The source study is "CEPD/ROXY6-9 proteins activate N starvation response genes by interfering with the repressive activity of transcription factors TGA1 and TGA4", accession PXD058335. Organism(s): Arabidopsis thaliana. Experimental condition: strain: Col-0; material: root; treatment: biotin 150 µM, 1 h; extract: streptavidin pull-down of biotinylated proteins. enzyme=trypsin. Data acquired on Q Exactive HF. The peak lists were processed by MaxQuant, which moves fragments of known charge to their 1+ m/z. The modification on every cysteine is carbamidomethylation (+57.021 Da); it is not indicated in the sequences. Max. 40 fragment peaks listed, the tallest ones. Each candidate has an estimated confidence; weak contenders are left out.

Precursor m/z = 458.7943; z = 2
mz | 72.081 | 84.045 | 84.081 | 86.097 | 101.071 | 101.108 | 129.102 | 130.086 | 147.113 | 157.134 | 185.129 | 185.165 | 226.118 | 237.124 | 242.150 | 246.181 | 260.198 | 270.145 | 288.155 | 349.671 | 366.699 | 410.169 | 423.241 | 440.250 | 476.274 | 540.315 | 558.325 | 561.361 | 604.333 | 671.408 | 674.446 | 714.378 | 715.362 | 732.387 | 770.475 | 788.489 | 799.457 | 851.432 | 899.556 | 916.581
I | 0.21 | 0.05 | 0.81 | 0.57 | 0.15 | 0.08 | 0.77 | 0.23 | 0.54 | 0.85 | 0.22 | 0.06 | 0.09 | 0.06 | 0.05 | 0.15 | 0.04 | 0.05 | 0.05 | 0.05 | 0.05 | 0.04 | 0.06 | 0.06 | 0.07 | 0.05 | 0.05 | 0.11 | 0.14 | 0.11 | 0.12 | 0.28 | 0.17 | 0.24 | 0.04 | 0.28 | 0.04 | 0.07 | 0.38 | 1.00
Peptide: KNITTLVK
Estimated confidence: 0.99
PTMs: none
Calculated monoisotopic mass: 915.5753 Da
Matched intensity: 63%
Cleavages seen: 6 of 7
Organism: Arabidopsis thaliana
Observed mass: 915.574 Da
Residues whose order the peaks leave open: none
Annotated peaks: 147.113 y1 +K, 246.181 y2 +V, 561.361 y5 +TTL, 674.446 y6 +I, 788.489 y7 +N, 558.325 b5, 671.408 b6 +L, 770.475 b7 +V, 129.102 y1-18, 130.086 y1-17, 226.118 b2-17, 440.250 b4-17, 540.315 b5-18, 101.108 a1, 916.581 precursor, 72.081 immonium V, 84.081 immonium K-17, 86.097 immonium L/I